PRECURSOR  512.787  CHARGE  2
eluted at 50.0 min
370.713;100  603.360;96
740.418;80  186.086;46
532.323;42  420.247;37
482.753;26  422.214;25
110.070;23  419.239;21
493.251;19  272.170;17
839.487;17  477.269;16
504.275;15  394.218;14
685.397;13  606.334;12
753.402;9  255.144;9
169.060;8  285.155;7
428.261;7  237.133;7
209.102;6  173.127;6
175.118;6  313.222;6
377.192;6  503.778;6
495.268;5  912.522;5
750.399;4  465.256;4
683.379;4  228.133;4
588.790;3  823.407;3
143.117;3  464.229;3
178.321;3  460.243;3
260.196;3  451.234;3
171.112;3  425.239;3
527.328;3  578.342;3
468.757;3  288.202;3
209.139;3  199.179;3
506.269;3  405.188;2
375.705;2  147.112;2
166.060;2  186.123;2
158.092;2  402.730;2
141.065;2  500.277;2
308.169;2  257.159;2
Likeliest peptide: ANVHALFPR
Est. probability: 0.99
Could also be: none close
Molecular formula: C47H73N15O11
Calculated monoisotopic mass: 1023.5614 Da
Neutral mass: 1023.559 Da
Termini: one end was not made by the enzyme
Stretches of unproven order: none
Marked peaks: y1 (175.118); y2 (272.170); y3 (419.239); y4 (532.323); y5 (603.360); y6 (740.418); y6++ (370.713); y7 (839.487); y7++ (420.247); y8++ (477.269); b2 (186.086); b3 (285.155); b4 (422.214); b5 (493.251); b6 (606.334); b7 (753.402); y2-NH3 (255.144); y8-NH3++ (468.757); b2-NH3 (169.060); b4-NH3 (405.188); a2 (158.092); a3 (257.159); a4 (394.218); a5 (465.256); a6 (578.342); precursor-H2O++ (503.778); precursor-NH3++ (504.275); HA internal (209.102); VH-CO internal (209.139); VH internal (237.133); VHA internal (308.169); Imm-H (110.070)

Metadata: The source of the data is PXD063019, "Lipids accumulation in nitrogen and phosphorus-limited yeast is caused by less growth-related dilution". The study covers Yarrowia lipolytica and Rhodotorula toruloides. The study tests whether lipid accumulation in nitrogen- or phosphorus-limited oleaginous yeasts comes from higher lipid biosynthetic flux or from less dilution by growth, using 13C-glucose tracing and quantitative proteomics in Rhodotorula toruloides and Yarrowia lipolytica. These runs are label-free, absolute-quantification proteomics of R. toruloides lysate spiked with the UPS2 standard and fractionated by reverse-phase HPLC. Conditions of this sample: strain: IFO0880; material: cells; method: label-free data-dependent acquisition, Orbitrap Fusion Lumos. Digest: trypsin. Ion dissociation was performed by HCD.